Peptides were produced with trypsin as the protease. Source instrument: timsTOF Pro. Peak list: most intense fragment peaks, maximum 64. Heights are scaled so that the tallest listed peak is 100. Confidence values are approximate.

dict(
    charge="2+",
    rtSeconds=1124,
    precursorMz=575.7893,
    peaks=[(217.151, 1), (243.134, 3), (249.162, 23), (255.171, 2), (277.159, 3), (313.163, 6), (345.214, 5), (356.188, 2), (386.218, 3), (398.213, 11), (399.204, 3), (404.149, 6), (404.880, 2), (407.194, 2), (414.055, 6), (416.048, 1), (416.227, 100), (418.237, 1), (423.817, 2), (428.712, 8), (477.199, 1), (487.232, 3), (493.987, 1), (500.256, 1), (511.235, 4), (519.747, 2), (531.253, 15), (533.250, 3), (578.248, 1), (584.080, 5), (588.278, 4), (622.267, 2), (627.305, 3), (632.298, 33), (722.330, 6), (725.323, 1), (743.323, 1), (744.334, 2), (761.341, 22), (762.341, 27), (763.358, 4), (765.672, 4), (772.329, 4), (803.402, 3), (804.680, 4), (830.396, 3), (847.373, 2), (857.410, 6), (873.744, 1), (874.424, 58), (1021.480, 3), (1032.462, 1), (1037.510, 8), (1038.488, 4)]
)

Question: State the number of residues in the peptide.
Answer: It has 10 residues.

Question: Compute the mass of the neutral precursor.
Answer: From (m/z − 1.00728) × 2 we get 1149.564 Da.

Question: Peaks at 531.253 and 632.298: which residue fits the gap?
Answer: Observed 101.045, residue mass 101.048, matched to threonine (T).

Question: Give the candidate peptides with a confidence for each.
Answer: IYLETDPSGR (99%)

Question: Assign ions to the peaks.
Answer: int. LE = 243.134 | a2 = 249.162 | b2 = 277.159 | y4-18 = 398.213 | y4-17 = 399.204 | y4 = 416.227 | y8-18(2+) = 428.712 | y5 = 531.253 | y6 = 632.298 | y7-18 = 743.323 | y7 = 761.341 | y8-17 = 857.410 | y8 = 874.424 | y9 = 1037.510